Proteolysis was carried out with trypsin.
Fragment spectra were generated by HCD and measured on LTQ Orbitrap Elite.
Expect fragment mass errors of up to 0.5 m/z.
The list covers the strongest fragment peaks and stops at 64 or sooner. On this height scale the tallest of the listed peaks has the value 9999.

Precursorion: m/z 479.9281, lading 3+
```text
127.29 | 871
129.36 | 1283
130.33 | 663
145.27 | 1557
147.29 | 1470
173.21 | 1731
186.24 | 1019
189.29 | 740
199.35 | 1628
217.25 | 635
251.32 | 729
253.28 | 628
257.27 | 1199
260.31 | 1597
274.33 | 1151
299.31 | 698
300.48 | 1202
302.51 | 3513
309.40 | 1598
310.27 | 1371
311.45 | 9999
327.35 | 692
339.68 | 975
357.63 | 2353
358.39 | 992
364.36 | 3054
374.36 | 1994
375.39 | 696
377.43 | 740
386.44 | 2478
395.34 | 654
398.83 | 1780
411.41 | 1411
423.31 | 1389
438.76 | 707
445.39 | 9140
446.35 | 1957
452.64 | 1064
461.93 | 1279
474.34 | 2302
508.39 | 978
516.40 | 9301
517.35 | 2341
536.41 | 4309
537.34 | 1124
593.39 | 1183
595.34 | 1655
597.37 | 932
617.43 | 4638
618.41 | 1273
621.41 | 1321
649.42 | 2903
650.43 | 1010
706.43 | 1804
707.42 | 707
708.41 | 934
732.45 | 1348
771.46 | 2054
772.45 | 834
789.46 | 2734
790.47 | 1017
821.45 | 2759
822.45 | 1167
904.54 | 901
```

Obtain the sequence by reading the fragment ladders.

A neutral mass of 1436.762 Da follows from the precursor at m/z 479.9281 with charge 3+.

y ladder as read from the C-terminus, with water plus a proton (19.018) as the base:
y1 147.29: +128.27 = K/Q
y2 260.31: +113.02 = L/I
y3 374.36: +114.05 = N
y4 445.39: +71.03 = A
y5 516.40: +71.01 = A
y6 617.43: +101.03 = T
y7 732.45: +115.02 = D
y8 789.46: +57.01 = G
From the end of the y ladder to the whole peptide (MH+): 648.31 = a gap, not read here

The b series is read from the N-terminus and starts from a proton (1.007):
b 364.36: +363.35 = a gap, not read here
b 536.41: +172.05 = tentatively A + T, or D + G, order unknown
b 649.42: +113.01 = L/I
b 706.43: +57.01 = G
b 821.45: +115.02 = D

What the steps support is {363.35}{172.05}LGDTAANL(K/Q); they leave the rest open. I and L are not distinguished.

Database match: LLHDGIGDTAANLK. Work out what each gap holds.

- LLH: calculated 363.227, observed 363.35
- DG: calculated 172.048, observed 172.05
Its calculated mass is 1436.762 Da, and the precursor gives 1436.762.

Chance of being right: 0.99
Ions assigned: 147.29 [y1], 260.31 [y2], 374.36 [y3], 445.39 [y4], 516.40 [y5], 617.43 [y6], 309.40 [y6^2], 732.45 [y7], 789.46 [y8], 395.34 [y8^2], 364.36 [b3], 536.41 [b5], 649.42 [b6], 706.43 [b7], 821.45 [b8], 411.41 [b8^2], 461.93 [b9^2], 904.54 [b9-H2O], 199.35 [a2], 508.39 [a5], 621.41 [a6], 474.34 [parent-H2O^3], 375.39 [y3 13C], 446.35 [y4 13C], 517.35 [y5 13C], 537.34 [b5 13C], 618.41 [y6 13C], 650.43 [b6 13C], 707.42 [b7 13C], 790.47 [y8 13C], 822.45 [b8 13C]